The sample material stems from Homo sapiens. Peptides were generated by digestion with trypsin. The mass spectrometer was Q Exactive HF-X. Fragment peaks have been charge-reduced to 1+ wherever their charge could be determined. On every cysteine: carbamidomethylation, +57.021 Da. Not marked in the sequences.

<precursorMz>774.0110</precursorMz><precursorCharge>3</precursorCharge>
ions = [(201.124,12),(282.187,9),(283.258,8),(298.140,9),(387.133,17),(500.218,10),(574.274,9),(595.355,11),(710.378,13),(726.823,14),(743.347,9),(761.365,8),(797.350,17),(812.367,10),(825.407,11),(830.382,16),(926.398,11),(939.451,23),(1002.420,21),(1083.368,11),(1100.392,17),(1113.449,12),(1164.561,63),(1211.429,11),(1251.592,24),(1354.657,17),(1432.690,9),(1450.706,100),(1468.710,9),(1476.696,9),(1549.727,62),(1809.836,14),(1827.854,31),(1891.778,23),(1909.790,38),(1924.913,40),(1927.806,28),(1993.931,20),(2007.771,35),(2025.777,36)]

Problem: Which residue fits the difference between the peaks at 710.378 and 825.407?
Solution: With a residue mass of 115.027, aspartate (D) matches the gap of 115.029.

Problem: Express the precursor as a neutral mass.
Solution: The value is 2319.011 Da, the product of (m/z − 1.00728) and 3.

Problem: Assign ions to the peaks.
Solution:
a2	201.12
y2	282.19
b3-H3PO4	298.14
y10-NH3²⁺	574.27
y5	595.36
y6	710.38
y7	825.41
y8	939.45
y10	1164.56
y11	1251.59
y16-H2O	1809.84
y16	1827.85
b17-H2O	1891.78
b17	1909.79
y17	1924.91
y18-H3PO4	1993.93

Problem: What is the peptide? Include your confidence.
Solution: DLS[Phospho]PPDNHLSPQNDDALETR[Label:13C(6)]
Confidence: good